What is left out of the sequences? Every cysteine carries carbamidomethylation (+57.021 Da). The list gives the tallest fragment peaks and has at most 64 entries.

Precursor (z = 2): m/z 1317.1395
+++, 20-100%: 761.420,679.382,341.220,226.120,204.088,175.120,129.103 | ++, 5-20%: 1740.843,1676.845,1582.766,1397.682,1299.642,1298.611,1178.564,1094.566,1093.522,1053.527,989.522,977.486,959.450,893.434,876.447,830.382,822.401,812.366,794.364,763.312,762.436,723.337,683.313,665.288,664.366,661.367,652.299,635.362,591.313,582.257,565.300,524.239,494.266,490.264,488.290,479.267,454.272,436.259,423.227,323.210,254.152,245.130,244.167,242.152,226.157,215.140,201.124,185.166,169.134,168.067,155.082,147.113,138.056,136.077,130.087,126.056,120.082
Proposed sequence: IGCTAYNLGTGQGTSVLEM[Oxidation]VAAFEK
Confidence in the match: probable
Not ruled out: none in contention
Mods: oxidation on M19
Monoisotopic mass: 2632.2513 Da
Share of listed intensity explained: 25%
Neutral mass: 2632.264 Da
Stretches of unproven order: I1-L8, G9-T10, G11-Q12, G13-V16, L17-M19, F23-E24
Assignments:
| m/z | ion |
|---|---|
| 120.082 | Imm-F |
| 129.103 | y1-H2O |
| 130.087 | y1-NH3 |
| 136.077 | Imm-Y |
| 147.113 | y1 |
| 423.227 | y3 |
| 494.266 | y4 |
| 565.300 | y5 |
| 664.366 | y6 |
| 763.312 | b7-NH3 |
| 794.364 | y7-NH3 |
| 876.447 | y8-CH4SO |
| 893.434 | b8 |
| 1053.527 | y9 |
| 1397.682 | y13 |
| 1582.766 | y15 |
| 1676.845 | y17-CH4SO |
| 1740.843 | y17 |

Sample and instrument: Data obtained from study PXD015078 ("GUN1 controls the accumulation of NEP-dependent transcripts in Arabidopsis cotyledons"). The sample analysed here came from Arabidopsis thaliana. Soluble protein extracts from 6-day-old seedlings grown on plates with or without the plastid translation inhibitor lincomycin were analysed by DDA proteomics to find chloroplast transit peptide fragments. Wild type and gun1 mutants were compared; the runs here are wild type (Col-0) only. The sample: strain: Col-0; genotype: wild type; material: seedlings (cotyledons); treatment: none (no lincomycin); time: 6 days after sowing; extract: soluble protein fraction. Proteins were digested with trypsin. Acquisition instrument: Q Exactive.